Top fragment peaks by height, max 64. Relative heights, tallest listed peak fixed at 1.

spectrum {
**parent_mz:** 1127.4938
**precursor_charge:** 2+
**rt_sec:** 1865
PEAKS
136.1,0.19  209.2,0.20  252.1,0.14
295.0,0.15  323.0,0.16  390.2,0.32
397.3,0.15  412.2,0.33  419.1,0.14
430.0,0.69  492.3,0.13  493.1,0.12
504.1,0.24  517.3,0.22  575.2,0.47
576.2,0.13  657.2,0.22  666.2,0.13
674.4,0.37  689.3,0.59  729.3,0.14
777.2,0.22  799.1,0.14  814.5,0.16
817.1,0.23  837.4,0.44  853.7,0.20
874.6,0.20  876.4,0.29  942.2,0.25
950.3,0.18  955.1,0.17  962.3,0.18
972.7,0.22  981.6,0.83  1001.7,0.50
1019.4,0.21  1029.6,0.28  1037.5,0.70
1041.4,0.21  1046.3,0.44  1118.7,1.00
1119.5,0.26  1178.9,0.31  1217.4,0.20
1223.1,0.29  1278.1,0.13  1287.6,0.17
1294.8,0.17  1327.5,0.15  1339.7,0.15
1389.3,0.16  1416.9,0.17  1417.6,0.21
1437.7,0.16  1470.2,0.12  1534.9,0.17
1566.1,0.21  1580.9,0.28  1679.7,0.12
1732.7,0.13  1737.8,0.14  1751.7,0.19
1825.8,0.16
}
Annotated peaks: 390.2 y3+ +HAY, 504.1 y4+ +N, 575.2 y5+ +A, 674.4 y6+ +V, 837.4 y7+ +Y, 950.3 y8+ +L, 1037.5 y9+ +S, 1437.7 y14+, 1737.8 y18+, 981.6 y20++ +HS, 1046.3 y21++ +E, 430.0 b3+ +YEH, 517.3 b4+ +S, 689.3 b6+ +GD, 817.1 b8+ +GA, 1217.4 b13+, 1417.6 b15+ +SL, 1580.9 b16+ +Y, 1679.7 b17+ +V, 1001.7 b20++ +ANH, 657.2 y6-NH3+, 1019.4 y9-H2O+, 972.7 y20-H2O++, 412.2 b3-H2O+, 1287.6 b14-NH3+, 1732.7 b18-H2O+, 1118.7 precursor-H2O++, 576.2 y5+ isotope
Assignment: YEHSGDGAGSAGQSLYVANHAY
Estimated confidence: very strong
Calculated mass: 2252.9723 Da
Share of listed intensity explained: 60%
Bond coverage: 14 of 21
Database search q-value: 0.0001
Measured neutral mass: 2252.973 Da

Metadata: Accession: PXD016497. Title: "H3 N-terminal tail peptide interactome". Biological source: Xenopus laevis. Experimental condition: material: egg extract; extract: biotinylated H3.3 N-terminal tail peptide pull-down, streptavidin beads. The proteins underwent trypsin digestion. These are HCD spectra acquired on Orbitrap Fusion. Low-resolution MS/MS; allow 0.5 m/z on fragment masses.